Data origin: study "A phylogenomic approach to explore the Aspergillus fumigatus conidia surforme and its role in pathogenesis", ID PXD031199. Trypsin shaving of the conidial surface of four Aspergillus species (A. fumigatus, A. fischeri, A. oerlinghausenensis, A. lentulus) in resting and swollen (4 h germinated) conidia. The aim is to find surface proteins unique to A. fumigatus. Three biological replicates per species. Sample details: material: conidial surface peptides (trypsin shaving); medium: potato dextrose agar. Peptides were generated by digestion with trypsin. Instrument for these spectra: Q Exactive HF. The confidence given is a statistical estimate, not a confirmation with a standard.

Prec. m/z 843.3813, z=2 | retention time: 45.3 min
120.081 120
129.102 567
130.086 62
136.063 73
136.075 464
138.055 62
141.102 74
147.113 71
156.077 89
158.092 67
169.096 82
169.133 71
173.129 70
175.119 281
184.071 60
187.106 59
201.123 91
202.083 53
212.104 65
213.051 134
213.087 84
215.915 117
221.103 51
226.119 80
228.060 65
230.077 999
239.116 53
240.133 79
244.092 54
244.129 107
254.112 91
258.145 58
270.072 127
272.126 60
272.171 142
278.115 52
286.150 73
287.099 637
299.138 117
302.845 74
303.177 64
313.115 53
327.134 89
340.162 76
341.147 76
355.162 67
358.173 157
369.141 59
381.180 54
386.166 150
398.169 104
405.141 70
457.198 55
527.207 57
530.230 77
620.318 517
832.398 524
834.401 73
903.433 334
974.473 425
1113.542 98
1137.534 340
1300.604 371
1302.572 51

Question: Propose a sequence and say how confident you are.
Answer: NDGVYYAAPDSMVQR - firm

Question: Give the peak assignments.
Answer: 175.119 -> y_1, 303.177 -> y_2, 620.318 -> y_5, 832.398 -> y_7, 903.433 -> y_8, 974.473 -> y_9, 1137.534 -> y_10, 1300.604 -> y_11, 230.077 -> b_2, 287.099 -> b_3, 386.166 -> b_4, 158.092 -> y_1-NH3, 286.150 -> y_2-NH3, 213.051 -> b_2-NH3, 270.072 -> b_3-NH3, 369.141 -> b_4-NH3, 202.083 -> a_2, 358.173 -> a_4, 141.102 -> int AP-CO, 169.096 -> int AP, 213.087 -> int PD, 240.133 -> int AAP, 272.126 -> int DGV, 299.138 -> int YY-CO, 327.134 -> int YY, 355.162 -> int AAPD, 398.169 -> int YYA, 530.230 -> int PDSMV, 136.075 -> immonium Y